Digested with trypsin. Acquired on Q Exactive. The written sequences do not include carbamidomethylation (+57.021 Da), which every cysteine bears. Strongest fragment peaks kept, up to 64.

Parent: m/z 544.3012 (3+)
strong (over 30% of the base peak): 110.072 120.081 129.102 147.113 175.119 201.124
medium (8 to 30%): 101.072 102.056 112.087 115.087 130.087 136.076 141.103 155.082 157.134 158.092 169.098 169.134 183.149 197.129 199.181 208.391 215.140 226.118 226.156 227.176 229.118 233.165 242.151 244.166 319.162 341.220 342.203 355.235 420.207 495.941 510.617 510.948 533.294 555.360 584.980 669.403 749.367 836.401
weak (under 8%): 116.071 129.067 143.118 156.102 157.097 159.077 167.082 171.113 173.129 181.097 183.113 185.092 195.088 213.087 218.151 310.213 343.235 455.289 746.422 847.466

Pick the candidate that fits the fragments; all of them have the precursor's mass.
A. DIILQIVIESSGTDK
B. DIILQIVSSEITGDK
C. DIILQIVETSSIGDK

B, peptide DIILQIVSSEITGDK. Matched b and y ions by option: 6 for A, 9 for B and 6 for C.

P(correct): 0.99
Fragment assignments: 101.072 immonium Q, 102.056 immonium E, 129.102 y1-H2O+, 130.087 y1-NH3+, 147.113 y1+, 201.124 a2+, 229.118 b2+, 319.162 y3+, 341.220 internal-QIV, 342.203 b3+, 355.235 internal-ILQ, 420.207 y4+, 455.289 b4+, 533.294 y5+, 749.367 y7+, 836.401 y8+